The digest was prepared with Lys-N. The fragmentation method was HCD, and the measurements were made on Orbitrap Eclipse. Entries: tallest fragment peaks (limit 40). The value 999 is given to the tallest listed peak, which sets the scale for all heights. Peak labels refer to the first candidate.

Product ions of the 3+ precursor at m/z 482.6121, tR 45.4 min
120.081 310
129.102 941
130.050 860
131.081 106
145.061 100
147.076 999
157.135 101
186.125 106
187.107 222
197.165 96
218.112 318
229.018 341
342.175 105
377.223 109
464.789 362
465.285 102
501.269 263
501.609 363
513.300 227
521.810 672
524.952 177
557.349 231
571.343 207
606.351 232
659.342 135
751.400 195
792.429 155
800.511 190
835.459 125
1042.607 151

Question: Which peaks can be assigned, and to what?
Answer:
mz,ion
147.076,y1 +Q
218.112,y2 +A
800.511,b7
464.789,b8^2 +Q
1042.607,b9 +N
521.810,b9^2
571.343,b10^2 +V
130.050,y1-NH3
513.300,b9-NH3^2
606.351,b11-NH3^2
187.107,internal VS
342.175,internal VQN
120.081,Imm-F

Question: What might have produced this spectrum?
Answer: {"KIGRFVVQNVSAQ": 0.99}

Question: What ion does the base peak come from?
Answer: That's y1 at m/z 147.076, in other words the last residue (Q), charge 1+.

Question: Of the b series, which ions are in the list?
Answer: b7, b8, b9 and b10.